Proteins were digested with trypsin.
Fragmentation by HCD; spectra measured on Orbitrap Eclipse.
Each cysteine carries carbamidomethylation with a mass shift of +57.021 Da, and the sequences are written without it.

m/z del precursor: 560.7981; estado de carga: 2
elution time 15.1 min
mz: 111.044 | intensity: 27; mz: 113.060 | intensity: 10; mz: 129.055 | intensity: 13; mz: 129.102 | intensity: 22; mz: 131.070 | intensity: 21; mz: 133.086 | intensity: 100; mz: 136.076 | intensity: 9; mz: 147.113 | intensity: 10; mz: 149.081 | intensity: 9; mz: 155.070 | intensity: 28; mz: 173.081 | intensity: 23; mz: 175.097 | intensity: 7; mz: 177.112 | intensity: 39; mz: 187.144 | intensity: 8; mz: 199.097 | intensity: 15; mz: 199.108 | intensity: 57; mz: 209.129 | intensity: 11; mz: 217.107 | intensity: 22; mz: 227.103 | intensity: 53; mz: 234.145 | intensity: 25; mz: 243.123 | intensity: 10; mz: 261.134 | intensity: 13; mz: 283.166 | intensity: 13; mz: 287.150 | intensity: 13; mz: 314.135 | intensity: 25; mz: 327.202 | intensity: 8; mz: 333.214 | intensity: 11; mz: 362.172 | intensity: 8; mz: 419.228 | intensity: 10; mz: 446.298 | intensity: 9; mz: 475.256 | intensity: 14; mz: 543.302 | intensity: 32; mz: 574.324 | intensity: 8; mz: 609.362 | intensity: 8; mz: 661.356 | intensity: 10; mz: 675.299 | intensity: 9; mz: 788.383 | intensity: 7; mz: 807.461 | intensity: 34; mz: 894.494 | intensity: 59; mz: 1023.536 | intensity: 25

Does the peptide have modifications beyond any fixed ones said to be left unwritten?
No.

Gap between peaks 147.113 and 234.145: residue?
They sit 87.032 apart, and that matches serine (S) (residue mass 87.032).

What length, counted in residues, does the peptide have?
10 residues in total.

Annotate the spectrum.
y8 at 894.494, a2 at 199.108, b2 at 227.103, y7 at 807.461, b3 at 314.135, y2 at 234.145, y9 at 1023.536, y1-H2O at 129.102, PTYL internal at 475.256, y3 at 333.214, PTYLVS internal at 661.356, y1 at 147.113, y4 at 446.298, Y immonium at 136.076, b6 at 675.299, y5 at 609.362, PTY internal at 362.172, PTYLV internal at 574.324, b7 at 788.383

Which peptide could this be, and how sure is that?
PESPTYLVSK [confident]

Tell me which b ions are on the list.
b2, b3, b6 and b7.

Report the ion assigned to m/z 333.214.
mz=333.214; ion=y3; description=the last 3 residues (VSK), charge 1+

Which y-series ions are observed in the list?
y1, y2, y3, y4, y5, y7, y8 and y9.